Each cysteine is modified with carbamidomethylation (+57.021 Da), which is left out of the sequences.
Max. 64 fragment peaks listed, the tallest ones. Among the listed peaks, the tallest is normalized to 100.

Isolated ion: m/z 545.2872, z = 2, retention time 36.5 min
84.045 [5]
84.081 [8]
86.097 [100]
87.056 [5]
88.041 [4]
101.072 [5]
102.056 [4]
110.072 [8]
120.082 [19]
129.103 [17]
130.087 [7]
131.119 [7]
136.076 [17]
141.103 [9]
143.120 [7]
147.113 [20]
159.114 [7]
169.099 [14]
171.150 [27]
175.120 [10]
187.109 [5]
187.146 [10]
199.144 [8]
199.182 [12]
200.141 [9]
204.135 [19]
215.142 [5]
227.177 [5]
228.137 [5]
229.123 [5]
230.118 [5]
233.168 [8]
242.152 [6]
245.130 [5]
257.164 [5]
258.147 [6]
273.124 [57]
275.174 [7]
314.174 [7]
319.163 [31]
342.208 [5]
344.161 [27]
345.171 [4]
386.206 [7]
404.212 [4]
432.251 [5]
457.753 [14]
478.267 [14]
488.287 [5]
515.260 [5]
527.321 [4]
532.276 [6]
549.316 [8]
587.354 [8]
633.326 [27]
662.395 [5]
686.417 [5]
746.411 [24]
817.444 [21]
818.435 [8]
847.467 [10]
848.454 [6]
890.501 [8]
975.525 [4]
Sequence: (fo)-FPALTQEQK
Chance of being right: 80%
Observed mass: 1088.560 Da
Fragment annotation:
84.05: imm. E-H2O
84.08: imm. K-NH3
86.10: imm. L/I
101.07: imm. Q
102.06: imm. E
120.08: imm. F
129.10: y1-H2O
130.09: y1-NH3
141.10: PA-CO internal
147.11: y1
169.10: PA internal
187.15: LT-CO internal
215.14: LT internal
245.13: a2
257.16: y2-H2O
258.15: y2-NH3
273.12: b2
275.17: y2
344.16: b3
386.21: y3-H2O
404.21: y3
457.75: y8++
532.28: y4
633.33: y5
746.41: y6
817.44: y7

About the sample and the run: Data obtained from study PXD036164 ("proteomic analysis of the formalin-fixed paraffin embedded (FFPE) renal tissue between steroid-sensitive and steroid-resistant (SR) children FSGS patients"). The sample analysed here came from Homo sapiens. Experimental condition: material: kidney biopsy, formalin-fixed paraffin-embedded; clinical group: focal segmental glomerulosclerosis (children). enzyme=trypsin. Instrument used: Q Exactive HF. Fragmentation used: HCD.